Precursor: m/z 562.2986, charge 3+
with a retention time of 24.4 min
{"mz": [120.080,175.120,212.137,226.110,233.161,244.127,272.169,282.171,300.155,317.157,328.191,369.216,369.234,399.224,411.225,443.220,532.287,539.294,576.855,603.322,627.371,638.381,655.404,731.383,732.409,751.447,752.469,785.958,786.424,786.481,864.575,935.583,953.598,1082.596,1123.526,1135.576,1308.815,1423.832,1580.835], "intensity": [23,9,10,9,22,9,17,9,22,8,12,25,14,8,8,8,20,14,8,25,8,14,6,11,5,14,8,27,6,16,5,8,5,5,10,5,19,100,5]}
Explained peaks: y1 = 175.12 | y2 = 272.17 | y3 = 369.22 | y4 = 532.29 | y5 = 603.32 | y6 = 731.38 | y14^2 = 786.42 | b3 = 300.16 | b4 = 399.22 | b10 = 1082.60 | b11-H2O = 1135.58 | DVI internal = 328.19 | DVID internal = 443.22
Candidates: {"LADVIDVLDQAYPPR": "99%"}
PTMs: none | Elemental formula: C76H121N19O24 | Monoisotopic mass: 1683.8832 Da | Precursor mass error: -5.5 ppm | Intensity explained: 31% | Backbone bonds with an ion: 9 of 14 | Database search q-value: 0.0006

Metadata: Conditions of this sample: organism: Mycobacterium bovis BCG; medium: Sauton medium; extract: SDS-PAGE gel band, in-gel trypsin digest. The proteins underwent trypsin digestion. These spectra were measured on TripleTOF 5600.